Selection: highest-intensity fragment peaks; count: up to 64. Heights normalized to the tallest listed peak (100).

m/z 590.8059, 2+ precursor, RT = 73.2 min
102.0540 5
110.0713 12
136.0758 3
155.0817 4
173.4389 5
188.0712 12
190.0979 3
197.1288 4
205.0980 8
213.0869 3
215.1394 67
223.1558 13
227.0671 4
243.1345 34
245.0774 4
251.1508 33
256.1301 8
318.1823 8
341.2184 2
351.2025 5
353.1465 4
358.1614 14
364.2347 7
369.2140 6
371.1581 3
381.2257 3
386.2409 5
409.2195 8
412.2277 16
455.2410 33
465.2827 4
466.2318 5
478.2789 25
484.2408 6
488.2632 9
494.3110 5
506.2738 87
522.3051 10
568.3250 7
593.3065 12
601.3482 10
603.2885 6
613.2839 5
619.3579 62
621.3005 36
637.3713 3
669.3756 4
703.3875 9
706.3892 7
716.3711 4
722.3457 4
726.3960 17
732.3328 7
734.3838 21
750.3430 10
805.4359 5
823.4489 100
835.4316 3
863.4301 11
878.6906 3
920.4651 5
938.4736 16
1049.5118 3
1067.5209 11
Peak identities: 823.4489 (y7) | 506.2738 (int. PGTLH) | 215.1394 (a2) | 619.3579 (int. PGTLHI) | 243.1345 (b2) | 455.2410 (y3) | 251.1508 (int. LH) | 726.3960 (y6) | 938.4736 (y8) | 412.2277 (y7 2+) | 358.1614 (b3) | 223.1558 (int. LH-CO) | 110.0713 (Imm-H) | 1067.5209 (y9) | 863.4301 (b8) | 318.1823 (y2) | 409.2195 (int. GTLH) | 256.1301 (int. PGT) | 205.0980 (y1) | 364.2347 (int. LHI) | 568.3250 (y4) | 369.2140 (int. PGTL) | 805.4359 (y7-H2O) | 920.4651 (y8-H2O) | 613.2839 (b6) | 102.0540 (Imm-E) | 155.0817 (int. PG) | 465.2827 (int. TLHI) | 227.0671 (int. ED-H2O) | 669.3756 (y5) | 245.0774 (int. ED) | 213.0869 (int. DP) | 1049.5118 (y9-H2O) | 835.4316 (a8) | 371.1581 (int. DPGT)
Peptide call: IEDPGTLHIW (very high, 99%)
Elemental formula: C55H81N13O16
Explained intensity: 73%
Backbone bonds with an ion: 9 of 9
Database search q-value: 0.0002
Protein match: Plexin-B3 (PLXNB3, Q9ULL4)
Species: Homo sapiens
Precursor neutral mass: 1179.597 Da

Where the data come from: Organism: Homo sapiens. Sample preparation did not include digestion with a protease. The data come from Orbitrap Fusion.